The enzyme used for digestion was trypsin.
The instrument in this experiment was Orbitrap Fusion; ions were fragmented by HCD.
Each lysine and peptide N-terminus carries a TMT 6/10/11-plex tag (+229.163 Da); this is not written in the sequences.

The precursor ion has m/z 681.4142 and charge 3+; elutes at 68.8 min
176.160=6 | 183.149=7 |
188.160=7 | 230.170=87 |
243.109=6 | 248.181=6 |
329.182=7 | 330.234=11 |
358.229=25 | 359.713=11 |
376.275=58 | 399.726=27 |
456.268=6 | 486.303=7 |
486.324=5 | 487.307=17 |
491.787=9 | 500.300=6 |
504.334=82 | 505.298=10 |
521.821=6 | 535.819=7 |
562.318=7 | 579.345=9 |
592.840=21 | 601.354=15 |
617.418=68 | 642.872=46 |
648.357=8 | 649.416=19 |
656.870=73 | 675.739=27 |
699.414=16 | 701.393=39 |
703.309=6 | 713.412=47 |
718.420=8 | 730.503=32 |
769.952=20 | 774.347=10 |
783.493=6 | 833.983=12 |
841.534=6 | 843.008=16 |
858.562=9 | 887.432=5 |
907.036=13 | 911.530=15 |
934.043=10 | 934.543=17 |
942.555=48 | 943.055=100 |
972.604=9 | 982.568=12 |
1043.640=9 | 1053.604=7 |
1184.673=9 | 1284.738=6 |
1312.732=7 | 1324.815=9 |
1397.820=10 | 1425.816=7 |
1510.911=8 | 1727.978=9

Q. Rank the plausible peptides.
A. QFGRPLAANQLIQK [99%]

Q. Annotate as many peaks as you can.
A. 230.17 (tag ion); 243.11 (internal NQ); 330.23 (a1); 358.23 (b1); 359.71 (b4^2+); 376.28 (y1); 399.73 (b5-NH3^2+); 456.27 (b6-NH3^2+); 486.32 (y2-H2O); 487.31 (y2-NH3); 491.79 (b7-NH3^2+); 500.30 (b7^2+); 504.33 (y2); 505.30 (b2); 535.82 (b8^2+); 562.32 (b3); 592.84 (b9^2+); 617.42 (y3); 648.36 (b10-NH3^2+); 656.87 (b10^2+); 675.74 (prec-NH3^3+); 701.39 (b4-NH3); 713.41 (b11^2+); 718.42 (b4); 730.50 (y4); 769.95 (b12^2+); 833.98 (b13^2+); 841.53 (y5-NH3); 843.01 (y13^2+); 858.56 (y5); 911.53 (b6-NH3); 972.60 (y6); 982.57 (b7-NH3); 1043.64 (y7); 1053.60 (b8-NH3); 1184.67 (b9); 1284.74 (a10); 1312.73 (b10); 1324.82 (y10); 1397.82 (a11); 1425.82 (b11)

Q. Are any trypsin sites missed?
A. Zero.

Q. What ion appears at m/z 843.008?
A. The m/z 843.008 peak is y13^2+, meaning the last 13 residues (FGRPLAANQLIQK), charge 2+.

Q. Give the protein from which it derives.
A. glutaryl-CoA dehydrogenase (ETF) (152078_at, Q9VMC6), residues 304 to 317.